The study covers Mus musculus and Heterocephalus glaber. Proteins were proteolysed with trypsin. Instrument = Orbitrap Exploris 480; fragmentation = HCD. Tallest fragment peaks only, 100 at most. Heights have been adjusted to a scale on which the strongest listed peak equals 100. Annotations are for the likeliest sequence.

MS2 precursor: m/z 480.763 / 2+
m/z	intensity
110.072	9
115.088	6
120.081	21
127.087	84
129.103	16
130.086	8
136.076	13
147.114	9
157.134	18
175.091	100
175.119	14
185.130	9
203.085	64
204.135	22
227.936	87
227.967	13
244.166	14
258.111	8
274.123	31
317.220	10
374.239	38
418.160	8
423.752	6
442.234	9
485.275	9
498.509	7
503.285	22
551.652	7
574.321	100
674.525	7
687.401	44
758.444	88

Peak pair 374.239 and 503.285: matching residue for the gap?
Difference 129.046, in line with glutamate (E) (residue mass 129.043).

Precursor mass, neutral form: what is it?
Multiplying (m/z − 1.00728) by 2 gives a neutral mass of 959.511 Da.

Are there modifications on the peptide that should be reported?
None.

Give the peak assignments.
mz,ion
147.114,y1 +K
204.135,y2 +G
317.220,y3 +L
374.239,y4 +G
503.285,y5 +E
574.321,y6 +A
687.401,y7 +I
758.444,y8 +A
203.085,b2 +AM
274.123,b3 +A
129.103,y1-H2O
130.086,y1-NH3
485.275,y5-H2O
175.091,a2
157.134,internal AI-CO
185.130,internal AI
258.111,internal AEG

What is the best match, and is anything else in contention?
AMAIAEGLGK (0.99)

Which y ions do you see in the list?
y1, y2, y3, y4, y5, y6, y7 and y8.

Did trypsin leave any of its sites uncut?
Missed cleavages: none.

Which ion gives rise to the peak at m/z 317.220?
Assignment for m/z 317.220: y3, i.e. the last 3 residues (LGK), charge 1+.